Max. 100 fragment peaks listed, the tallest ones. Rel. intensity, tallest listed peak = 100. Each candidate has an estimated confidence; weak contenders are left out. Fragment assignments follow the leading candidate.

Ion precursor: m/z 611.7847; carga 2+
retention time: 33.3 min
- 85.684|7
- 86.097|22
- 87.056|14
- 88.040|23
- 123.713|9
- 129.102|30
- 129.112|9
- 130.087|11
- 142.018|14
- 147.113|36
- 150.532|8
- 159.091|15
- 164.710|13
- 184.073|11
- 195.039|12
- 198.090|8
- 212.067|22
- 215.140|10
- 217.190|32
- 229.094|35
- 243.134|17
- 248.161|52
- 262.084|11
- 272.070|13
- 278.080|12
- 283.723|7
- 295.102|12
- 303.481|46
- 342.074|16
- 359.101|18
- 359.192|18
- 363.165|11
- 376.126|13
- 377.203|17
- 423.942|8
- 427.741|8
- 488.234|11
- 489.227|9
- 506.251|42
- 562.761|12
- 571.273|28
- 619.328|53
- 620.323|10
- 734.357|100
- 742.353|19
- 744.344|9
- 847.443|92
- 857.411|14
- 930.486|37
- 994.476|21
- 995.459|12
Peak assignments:
imm L/I 86.097
a1 87.056
imm D 88.040
y1-H2O 129.102
y1-NH3 130.087
y1 147.113
b2-NH3 212.067
internal LE-CO 215.140
b2 229.094
internal LE 243.134
y2 248.161
internal NM[+15.9949] 262.084
b3-NH3 359.101
y3-H2O 359.192
b3 376.126
y3 377.203
y4-H2O 488.234
y4 506.251
y5 619.328
y6 734.357
y7 847.443
y8 994.476
Peptide: NNM[+15.9949]LDLEETK
Confidence in the match: 99%
Mods: oxidation on M3; Elemental formula: C49H83N13O21S; Theoretical neutral mass: 1221.5547 Da; Mass error: +0.1 ppm; Explained intensity: 61%; Bond coverage: 8 of 9; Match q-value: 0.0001; Taxon: Drosophila melanogaster; Measured neutral mass: 1221.555 Da; Order not shown by the fragments: none

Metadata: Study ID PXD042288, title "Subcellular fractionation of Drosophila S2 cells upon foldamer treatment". Species: Drosophila melanogaster. Cells were separated with a subcellular protein fractionation kit with an adapted MNase step, then digested by iST with SP3. Peptides were run on nanoLC C18 with a 50-min gradient and DDA on a Q Exactive HF or Orbitrap Exploris 480. Sample conditions: material: cultured cells; medium: Schneider's Drosophila medium; time: 48 h. The proteins were cleaved with trypsin. Instrument: Q Exactive HF (fragmentation by HCD).